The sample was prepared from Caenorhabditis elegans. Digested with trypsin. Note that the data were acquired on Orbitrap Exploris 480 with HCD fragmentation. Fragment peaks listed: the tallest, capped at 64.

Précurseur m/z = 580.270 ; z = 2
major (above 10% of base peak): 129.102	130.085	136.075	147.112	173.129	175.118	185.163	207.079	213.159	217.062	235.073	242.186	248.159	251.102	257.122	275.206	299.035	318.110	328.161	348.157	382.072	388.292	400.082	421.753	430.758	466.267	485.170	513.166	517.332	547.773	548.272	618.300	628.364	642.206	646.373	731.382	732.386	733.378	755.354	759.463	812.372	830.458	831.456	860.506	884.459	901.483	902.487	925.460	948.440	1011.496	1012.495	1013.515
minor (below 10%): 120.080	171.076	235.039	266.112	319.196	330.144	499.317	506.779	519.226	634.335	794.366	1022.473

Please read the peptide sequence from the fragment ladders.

The precursor appears at m/z 580.270 with charge 2+; its neutral mass is 1158.525 Da.

In the y series, reading runs from the C-terminus and begins at water plus a proton (19.018):
y1 147.112: +128.094 = K
y2 248.159: +101.047 = T
y3 319.196: +71.037 = A
y4 466.267: +147.071 = F
y ion 755.354: +289.087 = possibly C(+57.02) + E (order not shown)
y ion 812.372: +57.018 = G
y ion 925.460: +113.088 = L/I
y ion 1012.495: +87.035 = S
Last y -> MH+ (whole peptide): 147.04 = M(+15.99)

Start at 1.007 (a proton) and follow the b series from the N-terminus:
b2 235.073: +234.066 = possibly M(+15.99) + S (order not shown)
b3 348.157: +113.084 = L/I

What the steps support is M(+15.99)SLG[289.087 Da]FATK; they leave the rest open. Mass does not tell L from I, so L stands for either.

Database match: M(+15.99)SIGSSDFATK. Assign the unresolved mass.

Gap 289.087 -> SSD (289.091)
The peptide's calculated mass is 1158.523 Da.

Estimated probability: 99%
Labelled peaks: 120.080 = immonium F; 129.102 = y1-H2O; 130.085 = y1-NH3; 147.112 = y1; 171.076 = b2-CH4SO; 207.079 = a2; 217.062 = b2-H2O; 235.073 = b2; 248.159 = y2; 319.196 = y3; 330.144 = b3-H2O; 348.157 = b3; 466.267 = y4; 755.354 = y7; 794.366 = y8-H2O; 812.372 = y8; 925.460 = y9; 1012.495 = y10